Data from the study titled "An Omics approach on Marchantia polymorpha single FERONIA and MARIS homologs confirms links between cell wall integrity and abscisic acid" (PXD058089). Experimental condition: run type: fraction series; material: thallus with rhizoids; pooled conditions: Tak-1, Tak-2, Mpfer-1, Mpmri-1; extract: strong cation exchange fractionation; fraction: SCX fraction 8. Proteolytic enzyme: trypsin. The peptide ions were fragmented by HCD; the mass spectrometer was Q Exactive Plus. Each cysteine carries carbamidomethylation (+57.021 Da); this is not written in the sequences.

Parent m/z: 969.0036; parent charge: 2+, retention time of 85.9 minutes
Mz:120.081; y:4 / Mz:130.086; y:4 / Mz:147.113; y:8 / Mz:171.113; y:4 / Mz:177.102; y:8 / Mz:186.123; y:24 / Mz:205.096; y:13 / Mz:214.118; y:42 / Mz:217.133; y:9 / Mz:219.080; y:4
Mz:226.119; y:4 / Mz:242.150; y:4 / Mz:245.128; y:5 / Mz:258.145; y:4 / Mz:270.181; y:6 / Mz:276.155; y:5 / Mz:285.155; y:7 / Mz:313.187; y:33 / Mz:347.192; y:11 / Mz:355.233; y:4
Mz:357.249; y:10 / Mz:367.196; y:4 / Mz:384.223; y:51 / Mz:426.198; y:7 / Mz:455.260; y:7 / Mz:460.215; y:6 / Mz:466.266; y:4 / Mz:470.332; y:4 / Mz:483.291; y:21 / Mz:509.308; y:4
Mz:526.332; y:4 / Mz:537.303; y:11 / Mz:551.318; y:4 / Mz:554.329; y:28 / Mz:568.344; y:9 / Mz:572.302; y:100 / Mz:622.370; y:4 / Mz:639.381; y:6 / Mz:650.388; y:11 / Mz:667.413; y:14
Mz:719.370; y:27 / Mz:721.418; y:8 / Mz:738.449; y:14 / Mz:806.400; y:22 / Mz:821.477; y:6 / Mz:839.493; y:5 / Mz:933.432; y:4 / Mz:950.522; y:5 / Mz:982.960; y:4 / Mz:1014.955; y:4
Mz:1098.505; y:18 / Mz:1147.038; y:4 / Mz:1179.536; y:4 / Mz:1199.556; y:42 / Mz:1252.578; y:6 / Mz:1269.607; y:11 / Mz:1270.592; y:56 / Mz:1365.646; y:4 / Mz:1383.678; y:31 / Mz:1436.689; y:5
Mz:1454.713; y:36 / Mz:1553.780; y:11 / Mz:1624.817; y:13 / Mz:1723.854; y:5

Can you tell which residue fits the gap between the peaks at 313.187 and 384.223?
The gap amounts to 71.036; the matching residue is alanine (A) at residue mass 71.037.

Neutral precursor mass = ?
Computed: 1935.993 Da. Method: (m/z − 1.00728) × 2.

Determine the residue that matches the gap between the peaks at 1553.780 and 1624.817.
The two peaks differ by 71.037; this matches alanine (A), residue mass 71.037.

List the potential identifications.
NVVAVALATEYSFPQAEK
Match probability: 0.99

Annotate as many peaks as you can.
{"147.11": "y1 +K", "276.16": "y2 +E", "347.19": "y3 +A", "572.30": "y5 +PQ", "719.37": "y6 +F", "806.40": "y7 +S", "1098.51": "y9 +EY", "1199.56": "y10 +T", "1270.59": "y11 +A", "1383.68": "y12 +L", "1454.71": "y13 +A", "1553.78": "y14 +V", "1624.82": "y15 +A", "214.12": "b2 +NV", "313.19": "b3 +V", "384.22": "b4 +A", "483.29": "b5 +V", "554.33": "b6 +A", "667.41": "b7 +L", "738.45": "b8 +A", "839.49": "b9 +T", "130.09": "y1-NH3", "258.15": "y2-H2O", "1252.58": "y11-H2O", "1436.69": "y13-H2O", "367.20": "b4-NH3", "466.27": "b5-NH3", "537.30": "b6-NH3", "650.39": "b7-NH3", "721.42": "b8-NH3", "950.52": "b10-H2O", "186.12": "a2", "526.33": "a6", "171.11": "internal VA", "217.13": "internal FP-CO", "226.12": "internal PQ", "242.15": "internal AVA", "245.13": "internal FP", "270.18": "internal VVA", "355.23": "internal AVAL", "426.20": "internal PQAE", "460.22": "internal SFPQ", "120.08": "imm(F)"}

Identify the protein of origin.
60S acidic ribosomal protein P0 (AXG93_1130s1090, A0A176VJ96), residues 250 to 267; number of other genes with the same peptide: 2.